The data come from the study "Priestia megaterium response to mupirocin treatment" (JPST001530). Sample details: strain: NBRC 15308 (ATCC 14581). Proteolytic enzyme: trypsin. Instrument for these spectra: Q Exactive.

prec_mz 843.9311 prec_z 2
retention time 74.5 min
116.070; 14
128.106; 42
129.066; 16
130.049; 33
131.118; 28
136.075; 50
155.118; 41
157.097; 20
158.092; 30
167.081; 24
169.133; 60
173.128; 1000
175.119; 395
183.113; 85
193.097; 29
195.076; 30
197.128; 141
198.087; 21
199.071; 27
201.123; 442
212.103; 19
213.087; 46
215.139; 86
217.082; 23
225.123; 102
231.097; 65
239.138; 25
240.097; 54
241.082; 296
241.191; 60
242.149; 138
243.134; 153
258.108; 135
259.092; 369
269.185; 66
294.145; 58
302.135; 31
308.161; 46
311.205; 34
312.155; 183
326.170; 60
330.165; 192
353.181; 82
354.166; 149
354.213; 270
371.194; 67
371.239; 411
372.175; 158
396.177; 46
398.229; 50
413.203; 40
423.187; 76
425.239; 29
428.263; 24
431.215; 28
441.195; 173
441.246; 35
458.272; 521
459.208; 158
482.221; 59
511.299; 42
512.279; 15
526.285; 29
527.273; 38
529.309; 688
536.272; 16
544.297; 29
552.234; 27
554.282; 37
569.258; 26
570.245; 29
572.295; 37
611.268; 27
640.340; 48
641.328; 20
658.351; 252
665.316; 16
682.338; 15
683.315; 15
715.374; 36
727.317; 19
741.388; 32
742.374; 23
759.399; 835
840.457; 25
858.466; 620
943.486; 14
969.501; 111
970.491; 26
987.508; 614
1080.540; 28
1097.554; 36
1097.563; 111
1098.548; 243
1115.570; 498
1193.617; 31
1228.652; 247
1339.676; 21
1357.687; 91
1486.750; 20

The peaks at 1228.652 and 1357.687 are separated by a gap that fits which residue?
The residue matching the gap of 129.035 is glutamate (E), residue mass 129.043.

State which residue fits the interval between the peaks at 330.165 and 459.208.
They sit 129.043 apart, and that matches glutamate (E) (residue mass 129.043).

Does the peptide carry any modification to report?
Nope.

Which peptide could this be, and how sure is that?
SLEELQEVTEASPVR
Reliability: 99%

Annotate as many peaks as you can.
158.092 = y1-NH3, 169.133 = PV-CO internal, 173.128 = a2, 175.119 = y1, 183.113 = b2-H2O, 197.128 = PV internal, 201.123 = b2, 213.087 = TE-H2O internal, 215.139 = LE-CO internal, 225.123 = LE-H2O internal, 231.097 = TE internal, 240.097 = QE-H2O internal, 241.082 = EE-H2O internal, 242.149 = LQ internal, 243.134 = LE internal, 258.108 = QE internal, 259.092 = EE internal, 302.135 = TEA internal, 312.155 = b3-H2O, 330.165 = b3, 354.166 = LEE-H2O internal, 354.213 = y3-NH3, 371.194 = y7-H2O²⁺, 371.239 = y3, 372.175 = LEE internal, 431.215 = a4, 441.195 = b4-H2O, 441.246 = y4-NH3, 458.272 = y4, 459.208 = b4, 511.299 = y5-H2O, 512.279 = y5-NH3, 529.309 = y5, 544.297 = a5, 554.282 = b5-H2O, 572.295 = b5, 640.340 = y6-H2O, 641.328 = y6-NH3, 658.351 = y6, 682.338 = b6-H2O, 741.388 = y7-H2O, 742.374 = y7-NH3, 759.399 = y7, 840.457 = y8-H2O, 858.466 = y8, 969.501 = y9-H2O, 970.491 = y9-NH3, 987.508 = y9, 1097.563 = y10-H2O, 1098.548 = y10-NH3, 1115.570 = y10, 1228.652 = y11, 1339.676 = y12-H2O, 1357.687 = y12, 1486.750 = y13